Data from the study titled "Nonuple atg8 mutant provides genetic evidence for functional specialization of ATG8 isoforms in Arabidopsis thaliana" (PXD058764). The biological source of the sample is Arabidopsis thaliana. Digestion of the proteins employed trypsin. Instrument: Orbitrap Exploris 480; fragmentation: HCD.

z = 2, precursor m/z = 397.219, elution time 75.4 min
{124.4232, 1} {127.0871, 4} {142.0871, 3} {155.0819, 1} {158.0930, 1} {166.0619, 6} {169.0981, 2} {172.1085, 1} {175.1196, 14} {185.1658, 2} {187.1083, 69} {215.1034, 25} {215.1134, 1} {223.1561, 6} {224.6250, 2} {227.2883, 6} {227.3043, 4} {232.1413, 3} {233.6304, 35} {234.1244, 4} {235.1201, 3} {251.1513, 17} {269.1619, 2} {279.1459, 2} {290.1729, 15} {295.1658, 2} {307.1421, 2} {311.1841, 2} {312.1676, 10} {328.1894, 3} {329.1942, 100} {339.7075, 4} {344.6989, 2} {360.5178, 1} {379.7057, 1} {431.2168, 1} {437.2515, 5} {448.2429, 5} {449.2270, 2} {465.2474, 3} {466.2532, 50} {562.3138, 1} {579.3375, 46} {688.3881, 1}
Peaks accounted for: 329.1942 is y3, 187.1083 is a2, 466.2532 is y4, 579.3375 is y5, 233.6304 is y4++, 215.1034 is b2, 251.1513 is internal-LH, 290.1729 is y5++, 175.1196 is y1, 312.1676 is y3-NH3, 223.1561 is internal-LH-CO, 448.2429 is y4-H2O, 437.2515 is a4, 127.0871 is internal-PG-CO, 339.7075 is y6++, 232.1413 is y2, 235.1201 is internal-HP, 465.2474 is b4, 328.1894 is b3, 449.2270 is y4-NH3, 311.1841 is y3-H2O, 562.3138 is y5-NH3, 158.0930 is y1-NH3, 215.1134 is y2-NH3, 155.0819 is internal-PG
Top candidate: DVLHPGR - 0.99
Modifications: none
Chemical formula: C34H56N12O10
Matched intensity: 91%
Cleavages seen: 6 of 6